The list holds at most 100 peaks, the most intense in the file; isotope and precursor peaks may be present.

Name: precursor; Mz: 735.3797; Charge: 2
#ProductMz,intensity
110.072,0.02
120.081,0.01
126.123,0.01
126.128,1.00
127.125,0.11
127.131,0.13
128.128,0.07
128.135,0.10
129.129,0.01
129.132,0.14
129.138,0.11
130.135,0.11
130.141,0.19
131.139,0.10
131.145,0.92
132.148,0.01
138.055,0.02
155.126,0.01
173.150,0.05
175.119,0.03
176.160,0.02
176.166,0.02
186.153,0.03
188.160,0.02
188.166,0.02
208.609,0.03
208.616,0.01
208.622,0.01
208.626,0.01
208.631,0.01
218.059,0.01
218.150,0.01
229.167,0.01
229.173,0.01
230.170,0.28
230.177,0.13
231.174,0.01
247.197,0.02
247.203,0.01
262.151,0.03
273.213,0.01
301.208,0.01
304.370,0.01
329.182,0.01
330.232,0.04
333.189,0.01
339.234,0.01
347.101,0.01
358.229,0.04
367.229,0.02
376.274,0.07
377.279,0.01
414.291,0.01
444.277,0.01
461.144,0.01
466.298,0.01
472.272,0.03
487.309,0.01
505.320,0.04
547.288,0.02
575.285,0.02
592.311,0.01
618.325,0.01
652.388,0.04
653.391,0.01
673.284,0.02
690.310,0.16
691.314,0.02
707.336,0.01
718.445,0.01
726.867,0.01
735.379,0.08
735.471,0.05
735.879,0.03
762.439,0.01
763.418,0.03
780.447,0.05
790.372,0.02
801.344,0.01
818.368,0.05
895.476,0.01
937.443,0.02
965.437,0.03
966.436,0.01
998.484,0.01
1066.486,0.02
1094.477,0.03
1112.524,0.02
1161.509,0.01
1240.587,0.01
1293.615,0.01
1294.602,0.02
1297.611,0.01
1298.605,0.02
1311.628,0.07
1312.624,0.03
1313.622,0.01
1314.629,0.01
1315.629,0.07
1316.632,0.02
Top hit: (+229.16)-QNCDQFEK(+229.16)
Chance of being right: 0.99
Not ruled out: n/a
Chemical formula: C57[13C]8H102N14[15N]2O20S | Explained intensity: 81% | Bond coverage: 7 of 7 | Protein: Albumin (ALB, P02769) | Residues: 413-420 | Precursor neutral mass: 1468.745 Da | Order not fixed by the main ion series: none
Fragment assignments:
imm(F) 120.081
tag reporter 126.123
tag reporter 126.128
tag reporter 127.125
tag reporter 127.131
tag reporter 128.128
tag reporter 128.135
tag reporter 129.129
tag reporter 129.132
tag reporter 129.138
tag reporter 130.135
tag reporter 130.141
tag reporter 131.139
tag reporter 131.145
tag reporter M+1 132.148
intact tag 230.170
intact tag M+1 231.174
a1 330.232
internal CDQ 347.101
b1 358.229
y1 376.274
y1 M+1 377.279
a2 444.277
internal NCDQ 461.144
b2 472.272
y2-H2O 487.309
y2 505.320
a3 547.288
b3 575.285
y3 652.388
y3 M+1 653.391
b4-NH3 673.284
b4 690.310
b4 M+1 691.314
p-NH3²⁺ 726.867
p²⁺ 735.379
p²⁺ M+1 735.879
y4-H2O 762.439
y4-NH3 763.418
y4 780.447
a5 790.372
b5-NH3 801.344
b5 818.368
y5 895.476
a6 937.443
b6 965.437
b6 M+1 966.436
y6 998.484
a7 1066.486
b7 1094.477
y7 1112.524

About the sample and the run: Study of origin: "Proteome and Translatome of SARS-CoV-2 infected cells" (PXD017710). Sample species: Homo sapiens. Sample conditions: run type: fraction series; material: cells; fraction: 7. Enzymatic digestion was performed using trypsin. These are HCD spectra acquired on Q Exactive HF.